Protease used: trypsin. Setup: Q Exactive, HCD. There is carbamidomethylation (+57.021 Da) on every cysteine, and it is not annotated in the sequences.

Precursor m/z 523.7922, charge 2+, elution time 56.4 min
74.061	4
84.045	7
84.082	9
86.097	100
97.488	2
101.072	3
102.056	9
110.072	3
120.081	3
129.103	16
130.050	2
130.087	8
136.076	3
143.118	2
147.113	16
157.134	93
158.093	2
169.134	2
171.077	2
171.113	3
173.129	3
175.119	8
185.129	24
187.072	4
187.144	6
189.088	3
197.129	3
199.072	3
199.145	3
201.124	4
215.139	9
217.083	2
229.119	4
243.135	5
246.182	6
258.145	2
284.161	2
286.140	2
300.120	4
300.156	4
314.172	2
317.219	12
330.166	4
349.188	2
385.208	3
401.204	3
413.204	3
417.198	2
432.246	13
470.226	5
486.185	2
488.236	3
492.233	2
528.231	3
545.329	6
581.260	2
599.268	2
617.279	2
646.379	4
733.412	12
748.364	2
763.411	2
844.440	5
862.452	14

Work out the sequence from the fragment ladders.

Since the precursor at m/z 523.7922 has charge 2+, its neutral mass is 1045.570 Da.

y ladder, read from the C-terminal end, beginning with water plus a proton (19.018):
y1 147.113: +128.095 = K
y2 246.182: +99.069 = V
y3 317.219: +71.037 = A
y4 432.246: +115.027 = D
y5 545.329: +113.083 = L/I
y6 646.379: +101.050 = T
y7 733.412: +87.033 = S
y8 862.452: +129.040 = E
Last y ion to MH+: 184.13 = possibly A + L/I

b series, N-terminal end first, starting from the mass of a proton (1.007):
b2 185.129: +184.122 = possibly A + L/I
b3 314.172: +129.043 = E
b4 401.204: +87.032 = S

Result: <gap 184.122>ESTLDAVK, incomplete where a mass is shown. Read L as L or I.

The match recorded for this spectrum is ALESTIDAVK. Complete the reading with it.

184.122: AL, 184.121 by calculation
The whole peptide comes to 1045.566 Da, against 1045.570 measured.

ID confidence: confident, 99%
Marked peaks: 74.06 is imm. T, 84.05 is imm. E-H2O, 84.08 is imm. K-NH3, 86.10 is imm. L/I, 102.06 is imm. E, 129.10 is y1-H2O, 130.09 is y1-NH3, 143.12 is internal AV-CO, 147.11 is y1, 157.13 is a2, 171.08 is internal ST-H2O, 171.11 is internal AV, 185.13 is b2, 187.07 is internal DA, 187.14 is internal TI-CO, 189.09 is internal ST, 197.13 is internal TI-H2O, 199.07 is internal ES-H2O, 201.12 is internal ID-CO, 215.14 is internal TI, 217.08 is internal ES, 229.12 is internal ID, 243.14 is internal LE, 246.18 is y2, 286.14 is internal DAV, 300.16 is internal IDA, 314.17 is b3, 317.22 is y3, 330.17 is internal LES, 401.20 is b4, 417.20 is internal STID, 432.25 is y4, 545.33 is y5, 646.38 is y6, 733.41 is y7, 844.44 is y8-H2O, 862.45 is y8